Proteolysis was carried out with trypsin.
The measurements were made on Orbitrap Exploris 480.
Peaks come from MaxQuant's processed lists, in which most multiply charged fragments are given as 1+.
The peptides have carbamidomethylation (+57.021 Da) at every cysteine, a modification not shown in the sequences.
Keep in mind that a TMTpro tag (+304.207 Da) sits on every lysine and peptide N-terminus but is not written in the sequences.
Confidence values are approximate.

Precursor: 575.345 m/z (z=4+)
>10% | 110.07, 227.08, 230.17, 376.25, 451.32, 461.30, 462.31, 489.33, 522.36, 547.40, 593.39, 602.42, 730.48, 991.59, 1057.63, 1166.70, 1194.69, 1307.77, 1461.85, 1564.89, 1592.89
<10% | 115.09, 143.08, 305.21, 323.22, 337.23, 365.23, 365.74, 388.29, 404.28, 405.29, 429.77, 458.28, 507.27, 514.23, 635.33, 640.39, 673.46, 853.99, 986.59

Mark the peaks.
451.32 → y1
522.36 → y2
593.39 → y3
991.59 → y7
376.25 → b1
489.33 → b2
602.42 → b3
673.46 → b4
730.48 → b5
986.59 → b9
1057.63 → b10
1194.69 → b11
1307.77 → b12
1461.85 → b14
1592.89 → b15
1166.70 → a11
1564.89 → a15
115.09 → int. AA-CO
143.08 → int. AA
110.07 → immonium H
305.21 → whole tag

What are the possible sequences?
AIIAGAGGAAHLPGMIAAK
Probability: 0.99
Alternatives: n/a

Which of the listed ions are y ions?
y1, y2, y3 and y7.